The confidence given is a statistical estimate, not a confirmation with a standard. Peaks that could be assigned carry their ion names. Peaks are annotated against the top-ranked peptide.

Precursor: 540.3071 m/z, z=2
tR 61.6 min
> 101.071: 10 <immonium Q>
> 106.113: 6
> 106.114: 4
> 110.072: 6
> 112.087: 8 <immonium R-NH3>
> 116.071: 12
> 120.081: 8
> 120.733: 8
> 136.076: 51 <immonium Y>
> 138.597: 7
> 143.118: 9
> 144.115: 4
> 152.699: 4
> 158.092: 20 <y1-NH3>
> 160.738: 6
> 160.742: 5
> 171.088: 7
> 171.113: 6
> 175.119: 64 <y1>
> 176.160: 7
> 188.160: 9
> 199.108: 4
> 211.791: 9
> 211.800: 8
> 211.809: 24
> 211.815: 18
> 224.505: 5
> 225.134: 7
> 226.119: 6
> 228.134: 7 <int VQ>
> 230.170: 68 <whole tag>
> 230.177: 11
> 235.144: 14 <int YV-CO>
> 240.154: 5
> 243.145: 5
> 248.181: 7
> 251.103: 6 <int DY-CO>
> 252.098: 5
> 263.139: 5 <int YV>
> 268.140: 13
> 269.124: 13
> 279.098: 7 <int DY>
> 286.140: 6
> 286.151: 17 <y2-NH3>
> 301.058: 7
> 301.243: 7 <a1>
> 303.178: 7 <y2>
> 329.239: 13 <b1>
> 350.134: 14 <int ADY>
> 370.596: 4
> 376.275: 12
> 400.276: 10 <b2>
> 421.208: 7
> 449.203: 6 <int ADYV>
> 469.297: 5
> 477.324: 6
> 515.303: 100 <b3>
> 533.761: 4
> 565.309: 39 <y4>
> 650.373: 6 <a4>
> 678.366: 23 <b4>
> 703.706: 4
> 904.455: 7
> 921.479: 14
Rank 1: [TMT6plex]-VADYVQR (confidence 99%)
Mods: a TMT 6/10/11-plex tag on the N-terminus
Formula: C45[13C]4H79N12[15N]O14
Calculated mass: 1078.5974 Da
Backbone bonds with an ion: 6 of 6
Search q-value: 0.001
Protein match: Ubiquitin-conjugating enzyme E2 H (UbcE2H, Q7JW03)
Protein's organism: Drosophila melanogaster

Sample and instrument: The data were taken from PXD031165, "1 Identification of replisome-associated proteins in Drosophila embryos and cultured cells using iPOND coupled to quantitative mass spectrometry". This sample is of Drosophila melanogaster origin. Proteolysis was carried out with trypsin. These are HCD spectra.